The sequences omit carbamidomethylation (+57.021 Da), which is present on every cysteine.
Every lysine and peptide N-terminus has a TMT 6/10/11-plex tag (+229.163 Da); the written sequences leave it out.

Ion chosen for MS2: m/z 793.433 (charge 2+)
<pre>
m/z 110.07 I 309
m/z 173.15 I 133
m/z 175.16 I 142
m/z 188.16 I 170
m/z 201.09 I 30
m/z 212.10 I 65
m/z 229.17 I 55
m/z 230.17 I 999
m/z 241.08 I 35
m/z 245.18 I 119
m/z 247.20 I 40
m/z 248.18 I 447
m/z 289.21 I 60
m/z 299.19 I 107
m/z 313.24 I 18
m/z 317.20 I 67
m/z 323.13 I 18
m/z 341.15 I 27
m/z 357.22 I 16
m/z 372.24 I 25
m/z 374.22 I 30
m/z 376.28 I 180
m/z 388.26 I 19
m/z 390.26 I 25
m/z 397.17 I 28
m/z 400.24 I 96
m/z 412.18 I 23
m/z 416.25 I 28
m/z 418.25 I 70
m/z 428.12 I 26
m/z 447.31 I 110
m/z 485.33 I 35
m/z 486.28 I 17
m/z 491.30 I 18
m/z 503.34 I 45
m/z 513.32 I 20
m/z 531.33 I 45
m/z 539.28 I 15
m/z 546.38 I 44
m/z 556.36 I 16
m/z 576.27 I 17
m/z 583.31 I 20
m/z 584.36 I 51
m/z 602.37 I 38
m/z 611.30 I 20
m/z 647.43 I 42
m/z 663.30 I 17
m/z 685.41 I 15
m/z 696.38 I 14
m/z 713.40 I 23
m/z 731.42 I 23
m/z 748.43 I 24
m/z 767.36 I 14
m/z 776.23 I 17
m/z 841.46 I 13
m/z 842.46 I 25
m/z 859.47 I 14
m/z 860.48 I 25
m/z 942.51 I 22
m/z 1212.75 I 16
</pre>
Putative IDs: {"STIAEQT[+79.9663]VAK": "95%"}
Mods: phosphorylation on T7
Explained intensity: 46%
Backbone bonds with an ion: 9 of 9
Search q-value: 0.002
Organism: Homo sapiens
Termini: one end was not made by the enzyme
Stretches of unproven order: none
Ion assignments:
y1 376.28
y2 447.31
y3 546.38
b1 317.20
b2 418.25
b3 531.33
b4 602.37
b5 731.42
b6 859.47
b2-H2O 400.24
b3-H2O 513.32
b4-H2O 584.36
b5-H2O 713.40
b6-H2O 841.46
b7-H3PO4 942.51
a1 289.21
a2 390.26
a3 503.34
tag ion 230.17

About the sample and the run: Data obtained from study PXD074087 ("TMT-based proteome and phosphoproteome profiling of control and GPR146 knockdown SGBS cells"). The specimen is from Homo sapiens. Sample conditions: strain: SGBS; material: preadipocyte cells; extract: TiO2-enriched phosphopeptides; multiplexed conditions: control and GPR146 knockdown, 3 replicates each. Proteins were subjected to digestion with trypsin. Fragmentation was carried out by HCD, with Orbitrap Fusion Lumos as the instrument.